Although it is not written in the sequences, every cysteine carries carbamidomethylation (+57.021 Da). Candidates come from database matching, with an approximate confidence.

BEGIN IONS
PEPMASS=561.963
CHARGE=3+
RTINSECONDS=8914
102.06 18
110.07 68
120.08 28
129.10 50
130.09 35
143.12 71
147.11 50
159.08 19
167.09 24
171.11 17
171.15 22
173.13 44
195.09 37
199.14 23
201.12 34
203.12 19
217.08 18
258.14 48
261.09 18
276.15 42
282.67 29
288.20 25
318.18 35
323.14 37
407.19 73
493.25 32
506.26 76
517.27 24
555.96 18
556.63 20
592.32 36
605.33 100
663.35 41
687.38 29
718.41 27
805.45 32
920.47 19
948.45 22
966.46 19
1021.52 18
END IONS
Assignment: GLGHQVATDSLVVMEK
How sure: 0.99
Could also be: none
Mods: none
Formula: C72H122N20O24S
Calculated monoisotopic mass: 1682.8662 Da
Matched intensity: 84%
Bond coverage: 12 of 15
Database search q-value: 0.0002
Order not shown by the fragments: G1-L2, G3-Q5
Annotated peaks: 102.06 [Imm-E], 110.07 [Imm-H], 129.10 [y1-H2O], 130.09 [y1-NH3], 143.12 [a2], 147.11 [y1], 167.09 [int(GH-CO)], 171.11 [b2], 171.15 [int(VV-CO)], 173.13 [int(SL-CO)], 195.09 [int(GH)], 199.14 [int(VV)], 201.12 [int(SL)], 217.08 [int(TD)], 258.14 [y2-H2O], 261.09 [int(ME)], 276.15 [y2], 323.14 [int(GHQ)], 407.19 [y3], 493.25 [b5], 506.26 [y4], 555.96 [prec-H2O³⁺], 592.32 [b6], 605.33 [y5], 663.35 [b7], 718.41 [y6], 805.45 [y7], 920.47 [y8], 948.45 [b10-H2O], 966.46 [b10], 1021.52 [y9]

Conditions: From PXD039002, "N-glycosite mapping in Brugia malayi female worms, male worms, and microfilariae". Sample: Brugia malayi. The sample: material: whole worms; time: adult male; treatment: PNGase F deglycosylation in 18O water; extract: total tryptic peptides (no enrichment). Proteins were proteolysed with trypsin. Instrument | Q Exactive.